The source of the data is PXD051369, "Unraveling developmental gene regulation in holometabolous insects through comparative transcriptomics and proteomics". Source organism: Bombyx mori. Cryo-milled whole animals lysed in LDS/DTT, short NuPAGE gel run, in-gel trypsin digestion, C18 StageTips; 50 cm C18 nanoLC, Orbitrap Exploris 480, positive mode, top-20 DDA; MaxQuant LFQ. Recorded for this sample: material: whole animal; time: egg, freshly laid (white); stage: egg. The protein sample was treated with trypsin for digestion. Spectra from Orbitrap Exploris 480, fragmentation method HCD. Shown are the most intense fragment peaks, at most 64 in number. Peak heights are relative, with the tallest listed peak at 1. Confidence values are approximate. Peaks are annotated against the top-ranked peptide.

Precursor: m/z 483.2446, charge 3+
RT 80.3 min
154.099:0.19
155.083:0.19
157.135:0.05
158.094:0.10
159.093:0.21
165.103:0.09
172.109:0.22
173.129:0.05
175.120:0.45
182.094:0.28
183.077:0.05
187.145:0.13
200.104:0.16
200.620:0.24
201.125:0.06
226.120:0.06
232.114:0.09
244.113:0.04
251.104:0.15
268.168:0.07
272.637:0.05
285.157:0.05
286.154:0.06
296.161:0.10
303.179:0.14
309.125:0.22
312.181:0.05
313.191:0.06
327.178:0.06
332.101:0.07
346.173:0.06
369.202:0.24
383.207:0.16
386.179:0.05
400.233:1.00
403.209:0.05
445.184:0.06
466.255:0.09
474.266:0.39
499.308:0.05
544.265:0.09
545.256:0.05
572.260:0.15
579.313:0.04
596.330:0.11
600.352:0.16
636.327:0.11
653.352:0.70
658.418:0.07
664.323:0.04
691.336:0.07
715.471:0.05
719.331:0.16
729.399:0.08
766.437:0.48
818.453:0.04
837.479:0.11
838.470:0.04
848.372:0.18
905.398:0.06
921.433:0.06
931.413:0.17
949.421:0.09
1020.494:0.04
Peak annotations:
175.12,y1
303.18,y3
400.23,y4
200.62,y4 2+
600.35,y6
729.40,y7
386.18,b3
572.26,b4
719.33,b5
848.37,b6
949.42,b7
158.09,y1-NH3
286.15,y3-NH3
383.21,y4-NH3
931.41,b7-H2O
544.27,a4
691.34,a5
921.43,a7
226.12,int. PGA
159.09,imm W
First choice: DRNWFETVPGAR 0.99
Modifications: none
Molecular formula: C64H94N20O19
Calculated monoisotopic mass: 1446.7004 Da
Precursor error: +8.0 ppm
Matched intensity: 41%
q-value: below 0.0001
Neutral mass: 1446.712 Da
Residues whose order the peaks leave open: D1-N3, G10-A11